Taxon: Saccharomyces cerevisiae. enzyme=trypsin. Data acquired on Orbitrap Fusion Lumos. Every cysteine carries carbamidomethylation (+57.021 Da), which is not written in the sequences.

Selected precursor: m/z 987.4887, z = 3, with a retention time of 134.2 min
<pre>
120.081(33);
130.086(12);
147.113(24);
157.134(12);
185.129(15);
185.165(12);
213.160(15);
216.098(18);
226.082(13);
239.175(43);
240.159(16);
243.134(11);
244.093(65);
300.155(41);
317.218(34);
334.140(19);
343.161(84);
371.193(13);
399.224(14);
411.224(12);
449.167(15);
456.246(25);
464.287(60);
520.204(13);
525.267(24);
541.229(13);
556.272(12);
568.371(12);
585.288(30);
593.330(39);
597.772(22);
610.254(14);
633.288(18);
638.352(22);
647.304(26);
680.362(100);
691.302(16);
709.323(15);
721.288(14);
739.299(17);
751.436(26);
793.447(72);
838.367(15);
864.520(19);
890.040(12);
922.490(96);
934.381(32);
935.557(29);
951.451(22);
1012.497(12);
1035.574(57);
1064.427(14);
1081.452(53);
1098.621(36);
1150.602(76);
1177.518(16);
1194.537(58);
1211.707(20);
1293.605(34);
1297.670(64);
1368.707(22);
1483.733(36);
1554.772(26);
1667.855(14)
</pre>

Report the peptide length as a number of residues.
A total of 26 residues.

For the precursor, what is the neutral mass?
2959.444 Da, calculated as (m/z − 1.00728) × 3.

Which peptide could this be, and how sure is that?
NEVLESM[Oxidation]DFLVLADAFDIELSEFGIK
Conf.: 99%

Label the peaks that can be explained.
120.081 immonium F
130.086 y1-NH3
147.113 y1
157.134 int(LA-CO)
185.129 int(LA)
185.165 int(VL-CO)
213.160 int(VL)
216.098 a2
226.082 b2-H2O
243.134 int(LE)
244.093 b2
300.155 int(LAD)
317.218 y3
334.140 int(DAF)
343.161 b3
371.193 int(LADA)
399.224 int(VLAD)
449.167 int(DAFD)
456.246 b4
464.287 y4
585.288 b5
593.330 y5
680.362 y6
793.447 y7
922.490 y8
934.381 b8
1035.574 y9
1064.427 b9-NH3
1081.452 b9
1150.602 y10
1177.518 b10-NH3
1194.537 b10
1293.605 b11
1297.670 y11
1368.707 y12
1483.733 y13
1554.772 y14
1667.855 y15

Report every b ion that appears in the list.
b2, b3, b4, b5, b8, b9, b10 and b11.

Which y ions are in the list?
y1, y3, y4, y5, y6, y7, y8, y9, y10, y11, y12, y13, y14 and y15.

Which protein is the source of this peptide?
Condensin complex subunit 1 (YCS4, Q06156), residues 557 to 582.